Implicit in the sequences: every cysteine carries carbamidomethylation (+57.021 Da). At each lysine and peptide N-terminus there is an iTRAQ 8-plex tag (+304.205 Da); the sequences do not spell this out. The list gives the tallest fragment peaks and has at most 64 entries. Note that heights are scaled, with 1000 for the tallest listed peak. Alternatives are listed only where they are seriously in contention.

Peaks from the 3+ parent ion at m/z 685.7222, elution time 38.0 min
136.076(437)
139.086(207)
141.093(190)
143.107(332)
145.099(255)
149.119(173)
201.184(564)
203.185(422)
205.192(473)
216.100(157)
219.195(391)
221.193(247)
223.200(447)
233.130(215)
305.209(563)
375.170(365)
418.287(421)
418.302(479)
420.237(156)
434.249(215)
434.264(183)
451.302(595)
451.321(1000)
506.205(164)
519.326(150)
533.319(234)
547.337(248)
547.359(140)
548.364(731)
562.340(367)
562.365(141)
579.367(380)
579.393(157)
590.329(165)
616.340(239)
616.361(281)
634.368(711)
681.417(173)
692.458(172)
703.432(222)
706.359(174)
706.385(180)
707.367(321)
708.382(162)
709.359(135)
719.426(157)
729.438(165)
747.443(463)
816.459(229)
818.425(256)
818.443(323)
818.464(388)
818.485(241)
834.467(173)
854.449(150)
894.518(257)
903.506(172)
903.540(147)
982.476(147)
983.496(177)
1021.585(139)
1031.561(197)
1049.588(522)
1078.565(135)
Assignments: 451.321 (y1 +K) | 579.367 (y2 +Q) | 692.458 (y3 +L) | 418.302 (b1 +I) | 547.337 (b2 +E) | 634.368 (b3 +S) | 747.443 (b4 +L) | 1049.588 (b7 +SSQ) | 562.340 (y2-NH3) | 616.361 (b3-H2O) | 729.438 (b4-H2O) | 903.506 (b6-H2O) | 1031.561 (b7-H2O) | 1021.585 (a7) | 305.209 (intact tag)
Best hit: IESLSSQLSNLQK
Confidence: good, 90%
Monoisotopic mass: 2054.1833 Da
Precursor error: -18.7 ppm
Matched intensity: 32%
Source protein: Lamin B1 (LMNB1, A0ABI7YMP2)
Protein positions: 337-349
Organism: Felis catus
Precursor neutral mass: 2054.145 Da
Residues whose order the peaks leave open: S5-Q7, L8-N10

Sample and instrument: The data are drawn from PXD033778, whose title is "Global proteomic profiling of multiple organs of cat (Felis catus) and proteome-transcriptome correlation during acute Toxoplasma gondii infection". The sample was sourced from Felis catus. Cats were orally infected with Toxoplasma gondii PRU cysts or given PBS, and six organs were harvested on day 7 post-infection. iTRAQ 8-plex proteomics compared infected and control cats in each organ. Experimental condition: time: 7 days post-infection. Digestion enzyme: trypsin. Spectra from TripleTOF 5600.